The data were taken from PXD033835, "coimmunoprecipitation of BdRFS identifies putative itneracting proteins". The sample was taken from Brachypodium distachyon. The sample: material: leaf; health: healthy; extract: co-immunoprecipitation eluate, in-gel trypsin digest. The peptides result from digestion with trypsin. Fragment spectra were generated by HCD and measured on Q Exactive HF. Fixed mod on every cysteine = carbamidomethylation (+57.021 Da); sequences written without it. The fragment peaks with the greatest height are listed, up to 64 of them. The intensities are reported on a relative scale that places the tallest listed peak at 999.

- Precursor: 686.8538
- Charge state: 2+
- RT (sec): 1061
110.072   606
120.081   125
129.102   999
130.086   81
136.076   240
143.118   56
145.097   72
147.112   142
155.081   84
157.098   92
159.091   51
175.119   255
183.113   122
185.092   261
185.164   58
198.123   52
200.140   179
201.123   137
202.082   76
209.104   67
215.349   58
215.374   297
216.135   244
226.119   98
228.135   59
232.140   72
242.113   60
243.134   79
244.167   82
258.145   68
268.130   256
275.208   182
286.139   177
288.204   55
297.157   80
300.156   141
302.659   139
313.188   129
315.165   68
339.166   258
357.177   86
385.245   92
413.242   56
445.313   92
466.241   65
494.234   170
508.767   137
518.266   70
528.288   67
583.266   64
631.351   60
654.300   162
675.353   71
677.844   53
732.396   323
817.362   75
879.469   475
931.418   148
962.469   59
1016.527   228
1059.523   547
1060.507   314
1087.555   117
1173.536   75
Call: (ac)-AATAHFTLNTGAR
Probability correct: 99%
Alternatives: none close
Mods: acetylation on the N-terminus | Theoretical neutral mass: 1371.6895 Da | Error: +2.6 ppm | Bond coverage: 8 of 12 | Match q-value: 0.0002 | Measured neutral mass: 1371.693 Da | Order not shown by the fragments: A1-A2, N9-A12
Labelled peaks:
immonium H: 110.072
immonium F: 120.081
a2: 157.098
y1: 175.119
b2: 185.092
a3: 258.145
b3-H2O: 268.130
b3: 286.139
b4-H2O: 339.166
b4: 357.177
a5: 466.241
b5: 494.234
y9++: 508.767
y5: 518.266
y6: 631.351
parent-H2O++: 677.844
y7: 732.396
y8: 879.469
y9: 1016.527
y10: 1087.555
Another precursor seems to contribute: NSLENYAYNMR [z=2] - b2 202.082, b3 315.165, y4 583.266, y5 654.300, y6 817.362, y9 1173.536